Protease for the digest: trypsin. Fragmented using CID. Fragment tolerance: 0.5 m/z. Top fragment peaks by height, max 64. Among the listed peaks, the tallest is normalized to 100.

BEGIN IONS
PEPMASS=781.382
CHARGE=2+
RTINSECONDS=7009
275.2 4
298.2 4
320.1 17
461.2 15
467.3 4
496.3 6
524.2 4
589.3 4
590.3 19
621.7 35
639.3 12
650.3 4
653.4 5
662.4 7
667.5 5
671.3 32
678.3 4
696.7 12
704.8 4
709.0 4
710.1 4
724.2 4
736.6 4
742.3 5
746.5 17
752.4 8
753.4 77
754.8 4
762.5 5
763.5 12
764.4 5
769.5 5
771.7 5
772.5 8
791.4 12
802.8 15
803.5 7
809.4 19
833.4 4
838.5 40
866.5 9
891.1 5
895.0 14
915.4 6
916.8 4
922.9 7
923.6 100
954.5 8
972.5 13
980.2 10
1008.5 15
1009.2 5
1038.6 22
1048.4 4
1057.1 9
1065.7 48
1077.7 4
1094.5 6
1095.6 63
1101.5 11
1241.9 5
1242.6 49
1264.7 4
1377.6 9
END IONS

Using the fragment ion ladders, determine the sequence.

A precursor at m/z 781.382 with charge 2+ means a neutral mass of 1560.749 Da.

y series, reading in from the C-terminus, initial value water plus a proton (19.018):
y? 298.2: +279.2 = a gap (residues unknown)
y? 461.2: +163.0 = Y
y? 590.3: +129.1 = E
y? 753.4: +163.1 = Y
y? 866.5: +113.1 = L/I
y? 923.6: +57.1 = G
y? 1038.6: +115.0 = D
y? 1095.6: +57.0 = G
y? 1242.6: +147.0 = F
Intact peptide (MH+) less the final y ion: 319.2 = perhaps R + Y (order unknown)

b ladder, read from the N-terminal end, beginning with a proton (1.007):
b? 320.1: +319.1 = perhaps R + Y (order unknown)
b? 467.3: +147.2 = F
b? 524.2: +56.9 = G
b? 639.3: +115.1 = D
b? 809.4: +170.1 = perhaps A + V, or G + L/I (order unknown)
b? 972.5: +163.1 = Y
b? 1101.5: +129.0 = E
b? 1264.7: +163.2 = Y
b? 1377.6: +112.9 = L/I
The gap from the last b ion to the whole peptide (MH+, less water) is 166.1, which corresponds to a gap (residues unknown)

Sequence with mass gaps: {319.1}FGDGLYEYL{166.1}. L = Leu or Ile.

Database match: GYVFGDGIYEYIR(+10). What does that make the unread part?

319.1 = GYV (calculated 319.153)
166.1 = R(+10) (calculated 166.109)
Whole peptide: calculated 1560.749 Da, measured 1560.749.

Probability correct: 99%
Assignments:
298.2,y2+
320.1,b3+
461.2,y3+
467.3,b4+
496.3,a5+
524.2,b5+
590.3,y4+
621.7,y10++
639.3,b6+
671.3,y11++
678.3,b7-H2O+
753.4,y5+
772.5,p-H2O++
791.4,b8-H2O+
809.4,b8+
866.5,y6+
923.6,y7+
954.5,b9-H2O+
972.5,b9+
1038.6,y8+
1077.7,y9-H2O+
1095.6,y9+
1101.5,b10+
1242.6,y10+
1264.7,b11+
1377.6,b12+